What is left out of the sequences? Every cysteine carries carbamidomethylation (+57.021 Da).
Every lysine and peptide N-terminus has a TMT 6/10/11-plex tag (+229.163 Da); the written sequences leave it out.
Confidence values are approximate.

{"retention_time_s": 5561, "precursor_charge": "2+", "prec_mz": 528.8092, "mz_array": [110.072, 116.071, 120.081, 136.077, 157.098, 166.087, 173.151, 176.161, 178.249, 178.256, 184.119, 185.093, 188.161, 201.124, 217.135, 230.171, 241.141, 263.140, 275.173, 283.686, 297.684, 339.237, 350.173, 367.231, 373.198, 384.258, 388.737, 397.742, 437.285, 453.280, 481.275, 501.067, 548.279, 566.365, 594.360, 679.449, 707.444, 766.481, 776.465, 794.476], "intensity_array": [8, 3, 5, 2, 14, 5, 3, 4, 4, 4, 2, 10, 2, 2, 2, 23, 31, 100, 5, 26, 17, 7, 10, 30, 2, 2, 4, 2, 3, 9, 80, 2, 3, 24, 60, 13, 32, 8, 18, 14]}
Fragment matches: 110.072 is immonium H, 120.081 is immonium F, 157.098 is int. SP-CO, 166.087 is y1, 185.093 is int. SP, 201.124 is int. LS, 230.171 is cleaved tag, 263.140 is y2, 339.237 is a1, 350.173 is y3, 367.231 is b1, 388.737 is b5-H2O++, 397.742 is b5++, 453.280 is a2, 481.275 is b2, 566.365 is a3, 594.360 is b3, 679.449 is a4, 707.444 is b4, 766.481 is a5, 776.465 is b5-H2O, 794.476 is b5
Match: HNLLSPF (near certain, 99%)
Molecular formula: C47[13C]4H78N11[15N]O12 | Bond coverage: 6 of 6 | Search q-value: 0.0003 | Protein: Helix-turn-helix domain-containing protein (Dhaf_0353, B8G1P7) | Precursor neutral mass: 1055.604 Da | Peptide ends: one end was not made by the enzyme | Residues the ladder does not order: none

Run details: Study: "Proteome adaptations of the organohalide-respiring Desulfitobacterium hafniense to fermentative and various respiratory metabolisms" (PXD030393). Species: Desulfitobacterium hafniense DCB-2. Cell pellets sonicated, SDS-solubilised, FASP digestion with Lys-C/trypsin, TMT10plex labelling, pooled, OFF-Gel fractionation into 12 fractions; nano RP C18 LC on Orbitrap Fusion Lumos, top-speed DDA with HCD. Sample conditions: strain: DCB-2; material: cells; extract: OFF-Gel peptide fraction; fraction: 09. Digestion was done with trypsin. Instrument: Orbitrap Fusion Lumos, HCD.